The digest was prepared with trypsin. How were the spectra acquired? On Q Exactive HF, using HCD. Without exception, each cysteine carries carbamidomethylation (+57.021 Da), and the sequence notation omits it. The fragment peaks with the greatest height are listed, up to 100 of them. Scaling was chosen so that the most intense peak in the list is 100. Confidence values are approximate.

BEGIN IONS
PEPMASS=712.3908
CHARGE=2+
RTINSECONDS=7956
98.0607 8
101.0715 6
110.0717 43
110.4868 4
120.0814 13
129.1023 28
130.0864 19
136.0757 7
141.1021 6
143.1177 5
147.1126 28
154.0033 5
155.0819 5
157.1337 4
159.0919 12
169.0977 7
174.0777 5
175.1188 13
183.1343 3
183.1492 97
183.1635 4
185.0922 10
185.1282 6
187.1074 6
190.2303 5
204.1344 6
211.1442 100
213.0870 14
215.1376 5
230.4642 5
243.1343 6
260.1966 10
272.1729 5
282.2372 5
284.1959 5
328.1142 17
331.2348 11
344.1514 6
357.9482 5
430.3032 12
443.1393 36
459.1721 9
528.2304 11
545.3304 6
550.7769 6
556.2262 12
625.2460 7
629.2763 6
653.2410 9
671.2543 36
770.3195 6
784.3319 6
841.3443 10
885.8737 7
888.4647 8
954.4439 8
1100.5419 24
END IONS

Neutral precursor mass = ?
1422.767 Da, which is the difference m/z − 1.00728 multiplied by 2.

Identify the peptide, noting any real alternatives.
{"LPIPDDDLDVAIK": "firm, 99%"}

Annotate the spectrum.
211.1442	b2+
183.1492	a2+
443.1393	PDDD internal
671.2543	PDDDLD internal
129.1023	y1-H2O+
147.1126	y1+
1100.5419	y10+
130.0864	y1-NH3+
328.1142	PDD internal
213.0870	PD internal
556.2262	PDDDL internal
430.3032	y4+
331.2348	y3+
185.0922	PD-CO internal
260.1966	y2+
459.1721	DDDL internal
888.4647	y8+
545.3304	y5+
550.7769	y10++
185.1282	AI internal
284.1959	VAI internal
157.1337	AI-CO internal